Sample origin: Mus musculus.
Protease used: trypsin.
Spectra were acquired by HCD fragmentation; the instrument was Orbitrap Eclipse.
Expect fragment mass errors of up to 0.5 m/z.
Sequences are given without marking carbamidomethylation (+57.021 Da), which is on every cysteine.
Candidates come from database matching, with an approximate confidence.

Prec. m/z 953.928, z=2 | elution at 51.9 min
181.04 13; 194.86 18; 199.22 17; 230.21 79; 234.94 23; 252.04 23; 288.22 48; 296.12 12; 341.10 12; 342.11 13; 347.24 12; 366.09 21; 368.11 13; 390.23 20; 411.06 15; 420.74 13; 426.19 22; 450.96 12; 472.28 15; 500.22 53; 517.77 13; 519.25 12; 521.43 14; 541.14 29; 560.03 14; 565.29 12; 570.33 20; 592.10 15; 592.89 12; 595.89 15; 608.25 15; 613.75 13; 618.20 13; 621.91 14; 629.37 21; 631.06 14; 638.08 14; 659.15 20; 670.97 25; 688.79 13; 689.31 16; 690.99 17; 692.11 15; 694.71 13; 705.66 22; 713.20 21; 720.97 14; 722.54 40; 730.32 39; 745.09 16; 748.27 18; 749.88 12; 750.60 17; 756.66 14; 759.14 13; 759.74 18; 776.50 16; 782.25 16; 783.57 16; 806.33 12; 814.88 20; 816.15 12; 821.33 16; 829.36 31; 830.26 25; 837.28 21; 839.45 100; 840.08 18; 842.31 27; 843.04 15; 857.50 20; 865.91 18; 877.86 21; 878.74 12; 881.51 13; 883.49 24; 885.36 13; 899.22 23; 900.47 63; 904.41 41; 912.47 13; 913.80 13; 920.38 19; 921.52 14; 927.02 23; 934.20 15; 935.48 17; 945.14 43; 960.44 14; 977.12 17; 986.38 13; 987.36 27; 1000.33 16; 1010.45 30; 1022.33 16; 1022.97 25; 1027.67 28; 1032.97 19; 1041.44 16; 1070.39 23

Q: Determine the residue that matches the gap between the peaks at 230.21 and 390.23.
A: The peaks are 160.02 apart, matching cysteine (C) with carbamidomethylation with residue mass 160.03.

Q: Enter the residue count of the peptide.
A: Peptide length = 16 residues.

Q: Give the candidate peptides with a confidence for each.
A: {"TQCPTCCVAVTEPDLR": 0.99}

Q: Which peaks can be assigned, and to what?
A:
mz,ion
288.22,y2
500.22,y4
629.37,y5
730.32,y6
829.36,y7
900.47,y8
839.45,y14^2+
230.21,b2
390.23,b3
748.27,b6
945.14,prec-18^2+

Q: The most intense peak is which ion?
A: m/z 839.45: y14^2+, the last 14 residues (CPTCCVAVTEPDLR), charge 2+.